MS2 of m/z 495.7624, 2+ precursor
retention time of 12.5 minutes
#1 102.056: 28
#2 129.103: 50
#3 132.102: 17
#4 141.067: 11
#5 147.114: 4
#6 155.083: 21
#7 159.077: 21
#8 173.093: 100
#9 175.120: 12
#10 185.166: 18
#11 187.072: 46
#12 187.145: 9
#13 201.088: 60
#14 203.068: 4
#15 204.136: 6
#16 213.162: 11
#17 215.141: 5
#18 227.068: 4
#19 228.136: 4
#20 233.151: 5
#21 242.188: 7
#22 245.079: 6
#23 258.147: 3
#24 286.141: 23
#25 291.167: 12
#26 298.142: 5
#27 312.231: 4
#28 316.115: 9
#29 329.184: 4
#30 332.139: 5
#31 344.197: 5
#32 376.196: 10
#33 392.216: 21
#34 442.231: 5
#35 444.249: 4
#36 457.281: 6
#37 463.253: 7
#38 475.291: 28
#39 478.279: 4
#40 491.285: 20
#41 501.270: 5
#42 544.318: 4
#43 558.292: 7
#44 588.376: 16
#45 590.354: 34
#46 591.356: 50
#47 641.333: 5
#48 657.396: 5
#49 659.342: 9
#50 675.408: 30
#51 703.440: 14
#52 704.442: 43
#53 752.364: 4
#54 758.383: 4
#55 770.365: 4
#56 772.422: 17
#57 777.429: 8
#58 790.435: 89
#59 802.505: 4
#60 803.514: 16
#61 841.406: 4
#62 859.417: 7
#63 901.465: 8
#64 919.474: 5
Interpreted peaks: imm. E = 102.056, y1 = 132.102, int. GT-H2O = 141.067, int. GT = 159.077, a2 = 173.093, b2 = 201.088, int. DS = 203.068, y2-H2O = 215.141, int. ED-H2O = 227.068, y2 = 233.151, int. LK = 242.188, int. ED = 245.079, b3 = 316.115, y4-H2O = 329.184, int. KGGT = 344.197, int. DSLK = 444.249, y5-H2O = 457.281, y5 = 475.291, y6 = 588.376, y7-H2O = 657.396, y7 = 675.408, y8-H2O = 772.422, y8 = 790.435, b9-H2O = 841.406, b9 = 859.417, y9-H2O = 901.465, y9 = 919.474
Possible sequences:
1) AEDSLKGGTL, high, 99%
Mods: none | Cleavages seen: 7 of 9 | Protein match: Small acid-soluble spore protein, alpha/beta-type, conserved site (DEACI_1939, A0A8S0Y2W3) | Location: 66-75 | Precursor neutral mass: 989.510 Da | Stretches of unproven order: K6-G8
Apparently also in the isolation window: GEVIVVTSGK [z=2] - y1 = 147.114, b2 = 187.072, y2 = 204.136, b3 = 286.141, y3 = 291.167, y4 = 392.216, y5 = 491.285, y6 = 590.354, y7 = 703.440, y8 = 802.505

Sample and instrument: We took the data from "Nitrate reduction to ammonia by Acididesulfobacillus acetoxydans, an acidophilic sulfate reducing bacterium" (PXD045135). Origin (species): Acididesulfobacillus acetoxydans. Sample conditions: strain: DSM 29876; material: cells; medium: anoxic basal medium with glycerol and yeast extract; time: mid-exponential phase; treatment: nitrate as electron acceptor (20 mM nitrate). The proteins had been digested by trypsin. Setup: Orbitrap Exploris 480, HCD.